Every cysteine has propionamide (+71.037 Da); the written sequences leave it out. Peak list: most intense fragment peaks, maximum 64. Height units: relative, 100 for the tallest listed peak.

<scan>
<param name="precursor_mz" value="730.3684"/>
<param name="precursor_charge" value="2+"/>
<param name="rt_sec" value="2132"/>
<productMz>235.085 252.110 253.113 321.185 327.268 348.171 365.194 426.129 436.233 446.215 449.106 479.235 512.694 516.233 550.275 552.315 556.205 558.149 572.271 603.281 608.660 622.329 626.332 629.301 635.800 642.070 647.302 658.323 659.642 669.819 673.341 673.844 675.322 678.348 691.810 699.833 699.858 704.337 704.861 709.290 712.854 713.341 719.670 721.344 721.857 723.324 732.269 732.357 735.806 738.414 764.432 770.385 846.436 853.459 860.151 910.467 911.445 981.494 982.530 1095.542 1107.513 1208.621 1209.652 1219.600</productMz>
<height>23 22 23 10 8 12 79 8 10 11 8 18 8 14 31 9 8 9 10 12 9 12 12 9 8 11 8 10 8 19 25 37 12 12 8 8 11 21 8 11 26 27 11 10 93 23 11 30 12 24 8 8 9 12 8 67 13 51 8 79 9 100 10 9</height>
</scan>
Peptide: NHLNAGDITYSVR (prob. 0.99)
Calculated monoisotopic mass: 1458.7215 Da
Precursor error: +0.5 ppm
Backbone bonds with an ion: 6 of 12
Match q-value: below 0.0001
From protein: Adhesion G protein-coupled receptor L3 (ADGRL3, Q9HAR2)
Measured neutral mass: 1458.722 Da
Residues the ladder does not order: G6-D7, I8-R13
Peaks accounted for:
235.085: b2-NH3+
252.110: b2+
348.171: b3-NH3+
365.194: b3+
436.233: internal-HLNA
479.235: b4+
550.275: b5+
673.341: y12++
673.844: y12++ isotope
721.857: precursor-NH3++
738.414: y6+
910.467: y8+
981.494: y9+
1095.542: y10+
1208.621: y11+

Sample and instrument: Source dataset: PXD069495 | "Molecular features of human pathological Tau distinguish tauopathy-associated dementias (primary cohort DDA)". Derived from Homo sapiens. Experimental condition: material: cerebral cortex; clinical group: chronic traumatic encephalopathy; extract: sarkosyl-insoluble fraction. The protease here was trypsin. Source instrument: timsTOF Pro.